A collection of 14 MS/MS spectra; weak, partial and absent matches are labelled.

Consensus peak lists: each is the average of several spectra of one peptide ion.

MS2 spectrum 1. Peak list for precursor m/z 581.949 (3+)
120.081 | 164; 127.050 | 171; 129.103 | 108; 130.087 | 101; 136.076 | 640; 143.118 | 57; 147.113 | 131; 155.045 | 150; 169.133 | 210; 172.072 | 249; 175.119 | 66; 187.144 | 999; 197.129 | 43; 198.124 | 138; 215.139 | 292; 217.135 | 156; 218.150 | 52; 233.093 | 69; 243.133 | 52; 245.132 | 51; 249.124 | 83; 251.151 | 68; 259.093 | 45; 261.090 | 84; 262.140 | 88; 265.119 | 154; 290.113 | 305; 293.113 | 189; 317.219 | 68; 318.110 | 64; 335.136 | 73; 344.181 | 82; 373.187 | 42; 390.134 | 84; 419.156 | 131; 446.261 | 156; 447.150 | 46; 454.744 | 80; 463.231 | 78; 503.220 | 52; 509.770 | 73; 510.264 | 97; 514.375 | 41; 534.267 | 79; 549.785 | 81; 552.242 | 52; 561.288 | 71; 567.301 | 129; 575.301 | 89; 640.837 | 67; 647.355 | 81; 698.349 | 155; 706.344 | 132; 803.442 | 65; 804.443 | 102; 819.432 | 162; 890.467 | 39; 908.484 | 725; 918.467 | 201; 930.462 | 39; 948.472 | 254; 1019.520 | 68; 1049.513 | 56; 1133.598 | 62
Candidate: GNYEFPQPLHDALDK [very high, 99%]
Formula: C79H114N20O25; Explained intensity: 43%; Bond coverage: 10 of 14
Peak identities: y8 908.484 | immonium Y 136.076 | b2 172.072 | immonium F 120.081 | y4 446.261 | y6 698.349 | b2-NH3 155.045 | y1 147.113 | y10(2+) 567.301 | y1-H2O 129.103 | y1-NH3 130.087 | y9-NH3(2+) 510.264 | y2 262.140 | internal PLHDAL 647.355 | y8(2+) 454.744 | internal PLHDA 534.267 | internal PLHD 463.231 | b3 335.136 | y9-H2O(2+) 509.770 | y5 561.288 | y9-NH3 1019.520 | y11(2+) 640.837 | b3-NH3 318.110 | y10 1133.598 | b4-NH3 447.150 | internal FPQ 373.187 | y8-H2O 890.467

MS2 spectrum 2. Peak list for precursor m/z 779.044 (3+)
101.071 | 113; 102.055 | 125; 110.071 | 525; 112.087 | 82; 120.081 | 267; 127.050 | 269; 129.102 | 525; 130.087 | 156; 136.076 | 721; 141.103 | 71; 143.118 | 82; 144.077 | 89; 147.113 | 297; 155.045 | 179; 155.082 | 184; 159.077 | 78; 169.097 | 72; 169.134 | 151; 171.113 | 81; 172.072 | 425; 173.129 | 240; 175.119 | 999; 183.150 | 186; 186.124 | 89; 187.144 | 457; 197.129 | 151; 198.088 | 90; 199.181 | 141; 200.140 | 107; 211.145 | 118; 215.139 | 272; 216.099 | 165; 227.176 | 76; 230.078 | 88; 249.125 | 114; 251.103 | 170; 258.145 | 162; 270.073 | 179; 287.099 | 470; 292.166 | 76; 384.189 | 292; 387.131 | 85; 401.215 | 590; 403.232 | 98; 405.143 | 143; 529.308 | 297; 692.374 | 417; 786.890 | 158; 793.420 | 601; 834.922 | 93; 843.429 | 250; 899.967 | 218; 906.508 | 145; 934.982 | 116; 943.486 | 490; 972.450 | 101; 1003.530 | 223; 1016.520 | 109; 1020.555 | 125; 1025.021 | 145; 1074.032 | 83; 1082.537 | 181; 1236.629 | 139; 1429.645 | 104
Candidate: GNDYSILNTVSENLTYKPER with a sodium ion in place of a proton (+21.982 Da) (unlocalised) [very high, 99%]
Peak identities: y1 175.119 | immonium Y 136.076 | y6 793.420 | y3 401.215 | y16(2+) 943.486 | b3 287.099 | internal LT-CO 187.144 | b2 172.072 | y5 692.374 | y4 529.308 | y3-NH3 384.189 | internal LT 215.139 | y14(2+) 843.429 | y8-NH3 1003.530 | y15(2+) 899.967 | y18(2+) 1082.537 | b2-NH3 155.045 | b3-NH3 270.073 | internal YS 251.103 | internal NT 216.099 | y13(2+) 786.890 | internal LT-H2O 197.129 | y7 906.508 | y17(2+) 1025.021 | internal IL-CO 199.181 | immonium E 102.055 | y8 1020.555 | y16-NH3(2+) 934.982 | y14-NH3(2+) 834.922 | internal NT-H2O 198.088 | a2 144.077 | internal ND 230.078 | y18-NH3(2+) 1074.032 | immonium R-NH3 112.087 | internal IL 227.176 | internal YK 292.166

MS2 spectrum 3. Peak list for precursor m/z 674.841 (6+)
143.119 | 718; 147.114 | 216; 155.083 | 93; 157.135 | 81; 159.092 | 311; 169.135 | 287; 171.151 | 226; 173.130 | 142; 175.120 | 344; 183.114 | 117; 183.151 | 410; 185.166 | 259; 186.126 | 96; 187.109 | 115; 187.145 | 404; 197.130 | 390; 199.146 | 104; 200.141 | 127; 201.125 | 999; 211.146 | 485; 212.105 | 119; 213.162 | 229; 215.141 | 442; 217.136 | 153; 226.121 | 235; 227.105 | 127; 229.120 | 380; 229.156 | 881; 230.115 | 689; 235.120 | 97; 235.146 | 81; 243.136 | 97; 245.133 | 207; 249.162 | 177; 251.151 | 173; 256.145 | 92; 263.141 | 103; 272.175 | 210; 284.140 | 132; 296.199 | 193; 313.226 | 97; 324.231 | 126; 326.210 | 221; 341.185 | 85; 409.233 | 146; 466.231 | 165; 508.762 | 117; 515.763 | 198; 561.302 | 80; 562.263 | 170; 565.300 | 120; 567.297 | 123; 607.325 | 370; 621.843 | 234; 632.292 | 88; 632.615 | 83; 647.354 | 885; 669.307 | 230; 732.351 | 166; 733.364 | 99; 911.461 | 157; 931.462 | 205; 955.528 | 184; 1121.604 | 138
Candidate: GLGIGGTKEGTEEPWYVVDKDVENN[Deamidated]ILVVAQGHEHPR [very low, 35%]; alternatively GLGIGGTKEGTEEPWYVVDKDVEN[Deamidated]NILVVAQGHEHPR [very low, 25%]
Peak identities (best match): a2 143.119 | y1 175.120 | immonium W 159.092 | y11(2+) 621.843 | y2 272.175 | y8 931.462 | y9(2+) 515.763 | y6 732.351 | y8(2+) 466.231 | y3 409.233 | a3 200.141 | y10(2+) 565.300 | y6 iso1 733.364

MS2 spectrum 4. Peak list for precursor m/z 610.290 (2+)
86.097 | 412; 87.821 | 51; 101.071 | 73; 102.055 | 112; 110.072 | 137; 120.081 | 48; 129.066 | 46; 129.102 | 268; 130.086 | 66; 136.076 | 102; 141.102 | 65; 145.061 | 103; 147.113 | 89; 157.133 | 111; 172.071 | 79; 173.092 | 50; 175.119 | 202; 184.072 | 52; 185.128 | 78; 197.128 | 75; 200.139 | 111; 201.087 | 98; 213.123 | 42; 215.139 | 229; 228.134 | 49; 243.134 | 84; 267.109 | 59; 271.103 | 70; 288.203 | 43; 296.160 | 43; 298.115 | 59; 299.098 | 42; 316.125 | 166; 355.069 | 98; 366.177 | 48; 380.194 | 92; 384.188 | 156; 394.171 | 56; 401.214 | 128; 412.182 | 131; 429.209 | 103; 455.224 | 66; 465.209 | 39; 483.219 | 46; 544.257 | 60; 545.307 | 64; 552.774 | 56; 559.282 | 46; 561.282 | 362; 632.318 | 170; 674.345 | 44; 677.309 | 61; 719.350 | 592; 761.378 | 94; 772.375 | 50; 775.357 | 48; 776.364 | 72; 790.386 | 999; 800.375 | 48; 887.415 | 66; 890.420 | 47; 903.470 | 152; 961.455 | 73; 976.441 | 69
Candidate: GSGN[Deamidated]IASAPAMSR [very high, 99%]
Formula: C48H82N16O19S; Explained intensity: 48%; Bond coverage: 7 of 12
Peak identities: y8 790.386 | y7 719.350 | immonium L/I 86.097 | y5 561.282 | y1 175.119 | y6 632.318 | y9 903.470 | b5-H2O 412.182 | internal IA-CO 157.133 | b2 145.061 | internal IA 185.128 | y5-NH3 544.257 | b3-H2O 184.072 | y8-H2O 772.375 | b6-H2O 483.219 | b4-H2O 299.098

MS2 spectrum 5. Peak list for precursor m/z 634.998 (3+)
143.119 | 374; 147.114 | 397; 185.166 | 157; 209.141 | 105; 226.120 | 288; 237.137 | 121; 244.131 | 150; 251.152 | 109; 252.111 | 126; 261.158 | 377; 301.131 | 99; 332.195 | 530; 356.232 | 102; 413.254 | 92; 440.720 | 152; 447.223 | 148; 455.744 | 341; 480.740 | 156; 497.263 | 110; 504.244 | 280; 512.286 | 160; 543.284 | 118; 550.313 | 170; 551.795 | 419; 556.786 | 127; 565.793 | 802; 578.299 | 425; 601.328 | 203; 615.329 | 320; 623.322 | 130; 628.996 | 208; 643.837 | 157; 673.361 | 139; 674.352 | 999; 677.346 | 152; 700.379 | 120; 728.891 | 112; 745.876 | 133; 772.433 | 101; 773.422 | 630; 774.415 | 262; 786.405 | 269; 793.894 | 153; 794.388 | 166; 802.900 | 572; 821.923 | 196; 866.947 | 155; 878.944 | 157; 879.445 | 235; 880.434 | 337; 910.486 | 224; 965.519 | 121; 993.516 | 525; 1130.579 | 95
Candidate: GLKGGHSGGEIHVGLGN[Deamidated]ANK [very high, 99%]
Formula: C80H131N27O27; Explained intensity: 86%; Bond coverage: 15 of 19
Peak identities: y7 674.352 | b12(2+) 565.793 | y8 773.422 | y17(2+) 802.900 | y3 332.195 | b11 993.516 | y18(3+) 578.299 | y1 147.114 | y2 261.158 | a2 143.119 | y9(2+) 455.744 | b10 880.434 | b13(2+) 615.329 | y5 504.244 | b17(2+) 786.405 | y8 iso1 774.415 | b19(2+) iso1 879.445 | y9 910.486 | parent-H2O(3+) 628.996 | b18(2+) 821.923 | b6 550.313 | y17-NH3(2+) 794.388 | y10(2+) 512.286 | b19(2+) 878.944 | b14(2+) 643.837 | y18(2+) 866.947 | y17-H2O(2+) 793.894 | b10(2+) 440.720 | y14(2+) 677.346 | y2-NH3 244.131 | y4 447.223 | y15(2+) 745.876 | b12-H2O(2+) 556.786 | internal GGH 252.111 | a11 965.519 | internal HV 237.137 | b15(2+) 700.379 | b16(2+) 728.891 | b11(2+) 497.263 | internal IH 251.152 | internal HV-CO 209.141 | b4 356.232 | b12 1130.579 | b5 413.254

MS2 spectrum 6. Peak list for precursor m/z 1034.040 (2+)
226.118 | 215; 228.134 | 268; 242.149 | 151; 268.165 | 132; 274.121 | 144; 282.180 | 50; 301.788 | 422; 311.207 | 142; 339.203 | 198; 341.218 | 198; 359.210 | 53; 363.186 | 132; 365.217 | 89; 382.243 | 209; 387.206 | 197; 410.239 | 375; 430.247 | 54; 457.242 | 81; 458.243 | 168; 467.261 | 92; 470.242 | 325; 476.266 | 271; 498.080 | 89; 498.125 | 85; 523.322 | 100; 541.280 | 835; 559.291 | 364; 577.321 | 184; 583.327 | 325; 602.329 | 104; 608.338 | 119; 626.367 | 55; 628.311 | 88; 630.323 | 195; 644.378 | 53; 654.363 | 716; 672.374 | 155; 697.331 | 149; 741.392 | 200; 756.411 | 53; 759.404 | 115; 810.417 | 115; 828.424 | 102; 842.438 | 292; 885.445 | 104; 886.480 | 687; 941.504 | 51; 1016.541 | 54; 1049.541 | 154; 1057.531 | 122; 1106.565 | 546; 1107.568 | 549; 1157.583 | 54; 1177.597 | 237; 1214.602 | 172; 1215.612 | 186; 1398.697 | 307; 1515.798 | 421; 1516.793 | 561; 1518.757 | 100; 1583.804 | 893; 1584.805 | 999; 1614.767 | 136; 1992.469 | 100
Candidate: GRNRGLAQGTDVSFGSFGLK [high, 90%]
Formula: C89H143N29O28; Explained intensity: 20%; Bond coverage: 6 of 19
Peak identities: y16 iso1 1584.805 | y16 1583.804 | y8 842.438 | y12 iso1 1215.612 | y12 1214.602 | internal GLA 242.149 | y6 608.338 | y11 1157.583 | y9 941.504

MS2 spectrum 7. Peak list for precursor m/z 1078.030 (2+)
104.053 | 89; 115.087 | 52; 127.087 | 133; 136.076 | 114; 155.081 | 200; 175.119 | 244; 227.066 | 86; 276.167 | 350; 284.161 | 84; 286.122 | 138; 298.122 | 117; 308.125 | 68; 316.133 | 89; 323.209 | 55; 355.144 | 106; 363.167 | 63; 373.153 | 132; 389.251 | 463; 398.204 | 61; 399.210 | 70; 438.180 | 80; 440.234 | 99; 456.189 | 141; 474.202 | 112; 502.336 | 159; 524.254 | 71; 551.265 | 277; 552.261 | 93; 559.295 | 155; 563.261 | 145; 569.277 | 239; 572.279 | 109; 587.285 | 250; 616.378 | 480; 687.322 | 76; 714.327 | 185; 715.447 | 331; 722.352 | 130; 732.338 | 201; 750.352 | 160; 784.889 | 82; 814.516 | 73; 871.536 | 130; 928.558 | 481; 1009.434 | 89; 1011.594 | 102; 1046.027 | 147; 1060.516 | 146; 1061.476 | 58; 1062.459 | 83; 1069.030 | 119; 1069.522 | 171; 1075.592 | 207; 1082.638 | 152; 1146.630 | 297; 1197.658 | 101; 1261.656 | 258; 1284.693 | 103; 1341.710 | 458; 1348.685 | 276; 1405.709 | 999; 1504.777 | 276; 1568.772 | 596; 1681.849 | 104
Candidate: GPMSTLYGSDAM[Oxidation]GGVVNIITR [very high, 99%]
Formula: C91H151N25O31S2; Explained intensity: 85%; Bond coverage: 19 of 20
Peak identities: y14 1405.709 | y15 1568.772 | y9 928.558 | y5 616.378 | y3 389.251 | y14-CH4SO 1341.710 | y2 276.167 | y6 715.447 | y11 1146.630 | y15-CH4SO 1504.777 | y13 1348.685 | y12 1261.656 | b6 587.285 | y1 175.119 | b6-H2O 569.277 | y10 1075.592 | b7-H2O 732.338 | b2 155.081 | parent-NH3(2+) 1069.522 | b7 750.352 | y4 502.336 | a6 559.295 | y11-CH4SO 1082.638 | parent-CH4SO(2+) 1046.027 | b5-H2O 456.189 | b3 286.122 | a2 127.087 | b4 373.153 | y8 871.536 | a7 722.352 | parent-H2O(2+) 1069.030 | internal PMS-H2O 298.122 | immonium Y 136.076 | b5 474.202 | b4-H2O 355.144 | y16 1681.849 | y13-CH4SO 1284.693 | y10-CH4SO 1011.594 | y12-CH4SO 1197.658 | immonium M 104.053 | internal PMS 316.133 | b10 1009.434 | b11-H2O 1062.459 | y15(2+) 784.889 | y7 814.516 | internal YGS 308.125

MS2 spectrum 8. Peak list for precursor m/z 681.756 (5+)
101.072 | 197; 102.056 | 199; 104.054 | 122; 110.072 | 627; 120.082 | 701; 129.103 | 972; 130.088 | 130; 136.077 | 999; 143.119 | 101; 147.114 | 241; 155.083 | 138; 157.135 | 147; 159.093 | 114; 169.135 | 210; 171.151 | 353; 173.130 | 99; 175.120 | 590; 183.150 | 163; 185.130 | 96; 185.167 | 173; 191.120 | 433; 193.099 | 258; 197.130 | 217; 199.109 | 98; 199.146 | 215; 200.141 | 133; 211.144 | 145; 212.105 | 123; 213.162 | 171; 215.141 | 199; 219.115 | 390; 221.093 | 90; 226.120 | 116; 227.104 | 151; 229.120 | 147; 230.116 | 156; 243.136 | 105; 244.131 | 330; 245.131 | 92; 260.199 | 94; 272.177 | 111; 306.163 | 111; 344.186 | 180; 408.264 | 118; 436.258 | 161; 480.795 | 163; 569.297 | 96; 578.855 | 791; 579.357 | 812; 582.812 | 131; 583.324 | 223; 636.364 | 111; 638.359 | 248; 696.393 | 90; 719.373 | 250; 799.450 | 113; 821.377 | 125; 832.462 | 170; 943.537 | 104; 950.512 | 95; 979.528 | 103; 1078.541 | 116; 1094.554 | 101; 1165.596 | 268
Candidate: GYEIHISDEALKLLSEN[Deamidated]GYDPVYGARPLKR [low, 60%]
Peak identities: immonium Y 136.077 | y10(2+) iso1 579.357 | y10(2+) 578.855 | immonium H 110.072 | y1 175.120 | a2 193.099 | immonium E 102.056 | y8(2+) 480.795 | y3-NH3(2+) 200.141 | y11(2+) 636.364 | b2 221.093

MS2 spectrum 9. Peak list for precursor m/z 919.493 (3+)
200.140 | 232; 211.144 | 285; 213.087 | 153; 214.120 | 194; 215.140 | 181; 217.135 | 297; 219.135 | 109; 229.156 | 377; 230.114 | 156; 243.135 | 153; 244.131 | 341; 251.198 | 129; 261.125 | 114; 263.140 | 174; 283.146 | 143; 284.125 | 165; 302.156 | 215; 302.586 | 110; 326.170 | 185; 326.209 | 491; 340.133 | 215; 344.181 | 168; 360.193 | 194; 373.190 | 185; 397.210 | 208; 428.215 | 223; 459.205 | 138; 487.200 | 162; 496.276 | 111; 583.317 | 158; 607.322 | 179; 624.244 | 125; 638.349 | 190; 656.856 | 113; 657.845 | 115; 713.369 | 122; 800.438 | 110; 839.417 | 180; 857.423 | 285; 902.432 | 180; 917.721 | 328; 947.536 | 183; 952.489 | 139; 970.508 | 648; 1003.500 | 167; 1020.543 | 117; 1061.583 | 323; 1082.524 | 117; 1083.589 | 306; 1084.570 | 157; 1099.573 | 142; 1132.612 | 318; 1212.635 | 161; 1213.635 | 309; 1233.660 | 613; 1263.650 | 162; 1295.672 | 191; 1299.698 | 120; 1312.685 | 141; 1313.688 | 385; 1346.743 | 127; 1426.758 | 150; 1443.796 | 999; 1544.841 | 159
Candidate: GLMAKPDGSIIETPITANFREGLNVL [very high, 99%]
Formula: C122H202N32O38S; Explained intensity: 54%; Bond coverage: 14 of 25
Peak identities: y13 1443.796 | b10 970.508 | y11 1233.660 | b13 1313.688 | y9 1061.583 | y10 1132.612 | b11 1083.589 | b9 857.423 | internal PI 211.144 | internal AK 200.140 | b3 302.156 | internal NV 214.120 | b13-H2O 1295.672 | b4 373.190 | internal IET-H2O 326.170 | y8 947.536 | internal IT 215.140 | b9-H2O 839.417 | internal IET 344.181 | b24(2+) 1263.650 | b12 1212.635 | y14 1544.841 | internal PDGSII 583.317 | internal PD 213.087 | internal IE 243.135 | y13-NH3 1426.758 | b10-H2O 952.489 | y12 1346.743 | b7 713.369

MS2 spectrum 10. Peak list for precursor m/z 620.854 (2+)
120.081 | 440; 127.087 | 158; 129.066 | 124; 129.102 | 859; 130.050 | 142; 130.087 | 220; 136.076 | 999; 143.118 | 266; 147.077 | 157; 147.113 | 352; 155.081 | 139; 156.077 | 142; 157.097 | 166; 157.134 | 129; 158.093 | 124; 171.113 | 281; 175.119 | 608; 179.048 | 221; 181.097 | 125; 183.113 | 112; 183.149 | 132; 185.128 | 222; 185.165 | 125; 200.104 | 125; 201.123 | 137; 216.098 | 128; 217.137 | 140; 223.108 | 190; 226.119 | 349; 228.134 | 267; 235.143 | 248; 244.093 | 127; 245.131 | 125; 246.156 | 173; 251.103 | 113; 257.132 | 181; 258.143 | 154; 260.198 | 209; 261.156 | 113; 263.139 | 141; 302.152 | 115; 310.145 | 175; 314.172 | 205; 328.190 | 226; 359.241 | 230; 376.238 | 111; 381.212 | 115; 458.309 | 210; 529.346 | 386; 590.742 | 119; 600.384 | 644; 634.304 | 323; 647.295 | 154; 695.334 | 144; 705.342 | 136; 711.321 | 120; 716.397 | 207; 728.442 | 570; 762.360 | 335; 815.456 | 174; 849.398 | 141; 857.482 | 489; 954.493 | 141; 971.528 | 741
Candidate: GVINEQAAVLAR [very high, 99%]
Formula: C53H93N17O17; Explained intensity: 36%; Bond coverage: 10 of 11
Peak identities: a2 129.102 | y9 971.528 | y6 600.384 | y1 175.119 | y7 728.442 | y8 857.482 | y5 529.346 | y3 359.241 | y4 458.309 | y2 246.156 | b2 157.097 | b7-NH3 695.334 | y9-NH3 954.493 | y1-NH3 158.093

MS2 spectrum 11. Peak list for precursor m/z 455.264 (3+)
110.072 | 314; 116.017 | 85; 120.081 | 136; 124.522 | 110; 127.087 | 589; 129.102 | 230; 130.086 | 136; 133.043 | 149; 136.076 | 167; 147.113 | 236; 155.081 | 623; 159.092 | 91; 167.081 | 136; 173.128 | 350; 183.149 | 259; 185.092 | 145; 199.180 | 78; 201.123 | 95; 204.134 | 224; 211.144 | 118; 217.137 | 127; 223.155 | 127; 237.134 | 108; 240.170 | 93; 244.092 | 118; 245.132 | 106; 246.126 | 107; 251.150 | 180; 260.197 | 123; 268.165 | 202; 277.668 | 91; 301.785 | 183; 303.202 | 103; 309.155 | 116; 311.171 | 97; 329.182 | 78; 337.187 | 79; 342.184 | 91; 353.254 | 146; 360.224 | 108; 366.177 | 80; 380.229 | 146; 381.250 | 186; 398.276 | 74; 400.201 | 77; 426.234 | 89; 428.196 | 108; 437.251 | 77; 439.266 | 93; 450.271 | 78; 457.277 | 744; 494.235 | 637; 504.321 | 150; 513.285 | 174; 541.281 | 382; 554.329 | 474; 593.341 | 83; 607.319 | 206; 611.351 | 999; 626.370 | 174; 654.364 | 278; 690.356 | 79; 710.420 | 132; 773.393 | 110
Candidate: GPILC[Carbamidomethyl]LVGPPGVGK [very high, 99%]
Formula: C62H106N16O16S; Explained intensity: 57%; Bond coverage: 12 of 13
Peak identities: y7 611.351 | y5 457.277 | b2 155.081 | a2 127.087 | y6 554.329 | b5 541.281 | b6 654.364 | internal PI-CO 183.149 | y1 147.113 | y1-H2O 129.102 | y2 204.134 | b3 268.165 | b4 381.250 | a5 513.285 | a6 626.370 | immonium C(cam) 133.043 | a4 353.254 | y1-NH3 130.086 | y8 710.420 | internal PI 211.144 | internal GPPG 309.155 | y4 360.224 | y3 303.202 | internal PGVG 311.171 | a3 240.170 | y6(2+) 277.668

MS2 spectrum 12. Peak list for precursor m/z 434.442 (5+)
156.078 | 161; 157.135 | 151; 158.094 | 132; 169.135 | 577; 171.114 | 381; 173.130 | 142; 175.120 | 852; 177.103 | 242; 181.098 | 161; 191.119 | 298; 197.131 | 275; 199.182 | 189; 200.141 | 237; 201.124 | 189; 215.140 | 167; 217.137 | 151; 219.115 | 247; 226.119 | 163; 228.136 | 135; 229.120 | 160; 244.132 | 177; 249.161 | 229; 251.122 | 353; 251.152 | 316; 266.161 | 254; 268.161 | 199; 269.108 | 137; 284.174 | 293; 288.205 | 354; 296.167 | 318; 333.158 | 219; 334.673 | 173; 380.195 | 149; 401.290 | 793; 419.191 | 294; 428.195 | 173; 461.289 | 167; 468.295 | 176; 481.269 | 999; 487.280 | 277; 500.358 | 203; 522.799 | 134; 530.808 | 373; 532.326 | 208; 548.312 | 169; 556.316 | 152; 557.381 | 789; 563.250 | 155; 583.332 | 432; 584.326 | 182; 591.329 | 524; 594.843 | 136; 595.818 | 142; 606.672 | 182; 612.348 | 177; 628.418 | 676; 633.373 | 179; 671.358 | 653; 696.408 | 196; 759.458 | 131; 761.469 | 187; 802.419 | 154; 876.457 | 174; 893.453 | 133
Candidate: GLYQDRELAKQGLLDALHK [high, 90%]
Formula: C96H158N28O29; Explained intensity: 12%; Bond coverage: 5 of 18
Peak identities: b12-H2O(2+) 671.358 | b2 171.114 | y2 284.174 | y2-H2O 266.161 | y6 696.408 | y16(3+) 612.348 | y4 468.295

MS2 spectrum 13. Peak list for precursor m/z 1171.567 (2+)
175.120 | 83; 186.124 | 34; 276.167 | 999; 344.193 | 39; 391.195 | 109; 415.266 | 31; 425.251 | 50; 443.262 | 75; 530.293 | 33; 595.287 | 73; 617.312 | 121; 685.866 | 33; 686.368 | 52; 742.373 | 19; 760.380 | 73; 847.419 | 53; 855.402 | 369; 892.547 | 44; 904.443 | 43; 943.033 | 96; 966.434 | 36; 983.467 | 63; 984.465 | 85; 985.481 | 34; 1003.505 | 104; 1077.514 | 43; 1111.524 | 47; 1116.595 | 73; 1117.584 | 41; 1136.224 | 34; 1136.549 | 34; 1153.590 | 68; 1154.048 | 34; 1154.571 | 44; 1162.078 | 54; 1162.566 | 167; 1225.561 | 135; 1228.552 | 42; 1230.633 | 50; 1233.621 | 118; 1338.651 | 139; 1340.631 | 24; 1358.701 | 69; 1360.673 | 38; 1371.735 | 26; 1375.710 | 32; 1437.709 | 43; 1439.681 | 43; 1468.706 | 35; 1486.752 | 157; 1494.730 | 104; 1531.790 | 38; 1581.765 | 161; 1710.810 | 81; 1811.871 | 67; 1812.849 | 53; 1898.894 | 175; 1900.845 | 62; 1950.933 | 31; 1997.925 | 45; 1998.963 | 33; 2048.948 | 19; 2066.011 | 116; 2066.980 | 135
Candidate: GKGTVSTESGVLN[Deamidated]QQPYGFN[Deamidated]TR [very high, 99%]
Formula: C100H156N28O37; Explained intensity: 53%; Bond coverage: 16 of 21
Peak identities: y2 276.167 | y7 855.402 | parent-H2O(2+) 1162.566 | b20 2066.980 | y3 391.195 | b11 1003.505 | y1 175.120 | b5 443.262 | y5 595.287 | b8 760.380 | b12 1116.595 | y8 983.467 | b9 847.419 | y16 1812.849 | b5-H2O 425.251 | y9 1111.524 | b10 904.443 | b12 iso1 1117.584 | b4 344.193 | y8-NH3 966.434 | b11-H2O 985.481 | b2 186.124 | b6 530.293 | y18 1998.963 | a5 415.266 | b20-H2O 2048.948 | b8-H2O 742.373

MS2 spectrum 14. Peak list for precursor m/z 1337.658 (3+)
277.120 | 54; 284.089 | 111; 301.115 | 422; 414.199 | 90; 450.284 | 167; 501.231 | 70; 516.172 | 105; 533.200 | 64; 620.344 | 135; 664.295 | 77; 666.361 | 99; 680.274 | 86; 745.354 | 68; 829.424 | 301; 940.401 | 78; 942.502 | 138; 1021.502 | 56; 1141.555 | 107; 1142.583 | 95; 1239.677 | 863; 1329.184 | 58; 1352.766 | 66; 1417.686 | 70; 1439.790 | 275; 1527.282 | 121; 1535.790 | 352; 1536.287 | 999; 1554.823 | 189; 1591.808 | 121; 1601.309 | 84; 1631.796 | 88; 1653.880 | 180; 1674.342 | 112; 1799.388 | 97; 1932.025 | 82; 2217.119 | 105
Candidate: GNEISYFEPGLEPFTLN[Deamidated]GDYIVDSLPSLIYTDFKR [high, 90%]
Formula: C186H272N40O59; Explained intensity: 80%; Bond coverage: 15 of 34
Peak identities: y27(2+) 1536.287 | y10 1239.677 | b3 301.115 | y6 829.424 | y12 1439.790 | y13 1554.823 | y14 1653.880 | y3 450.284 | y7 942.502 | y10(2+) 620.344 | y27-H2O(2+) 1527.282 | y28-H2O(2+) 1591.808 | y29(2+) 1674.342 | b3-NH3 284.089 | y19 2217.119 | y5 666.361 | y31(2+) 1799.388 | b4 414.199 | b8 940.401 | b6 664.295 | b5 501.231 | y11 1352.766 | y23-H2O(2+) 1329.184 | internal FE 277.120

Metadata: Species: Escherichia coli. Fragmentation used: HCD.